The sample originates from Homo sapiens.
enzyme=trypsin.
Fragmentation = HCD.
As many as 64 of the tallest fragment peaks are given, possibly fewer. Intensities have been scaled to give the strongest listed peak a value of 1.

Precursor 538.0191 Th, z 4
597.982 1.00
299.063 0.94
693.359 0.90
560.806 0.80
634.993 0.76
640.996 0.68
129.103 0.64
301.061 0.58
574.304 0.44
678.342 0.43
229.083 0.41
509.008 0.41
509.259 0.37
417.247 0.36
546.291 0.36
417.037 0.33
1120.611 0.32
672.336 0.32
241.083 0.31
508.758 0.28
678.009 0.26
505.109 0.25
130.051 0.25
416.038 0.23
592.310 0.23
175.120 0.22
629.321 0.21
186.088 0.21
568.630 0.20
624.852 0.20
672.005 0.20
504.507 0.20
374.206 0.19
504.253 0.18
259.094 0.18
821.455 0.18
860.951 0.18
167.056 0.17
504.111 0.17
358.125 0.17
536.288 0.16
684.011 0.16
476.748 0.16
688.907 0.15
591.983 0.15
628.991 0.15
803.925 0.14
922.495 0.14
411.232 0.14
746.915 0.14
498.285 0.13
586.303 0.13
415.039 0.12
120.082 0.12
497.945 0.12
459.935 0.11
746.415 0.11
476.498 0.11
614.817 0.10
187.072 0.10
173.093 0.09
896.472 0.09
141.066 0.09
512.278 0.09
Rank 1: (+42.01)-GEEANDDKKPTTKFELER 0.99
Elemental formula: C91H145N25O35; Theoretical neutral mass: 2148.0335 Da; Precursor mass error: +6.4 ppm; Intensity explained: 49%; Bonds covered: 16 of 17; Measured neutral mass: 2148.047 Da
Peaks accounted for:
F immonium 120.08
y(1) 175.12
internal-AN 186.09
b(2) 229.08
internal-EE-H2O 241.08
internal-EE 259.09
b(3) 358.13
y(9)+++ 374.21
y(6)++ 411.23
y(3) 417.25
y(12)+++ 497.95
y(8)++ 512.28
y(13)+++ 536.29
y(4) 546.29
y(9)++ 560.81
y(14)+++ 574.30
y(15)+++ 597.98
y(10)++ 624.85
y(16)+++ 641.00
y(17)+++ 684.01
y(11)++ 688.91
y(5) 693.36
y(12)++ 746.42
y(12)++ 13C 746.92
y(13)++ 803.93
y(6) 821.46
y(14)++ 860.95
y(15)++ 896.47
y(7) 922.50
y(9) 1120.61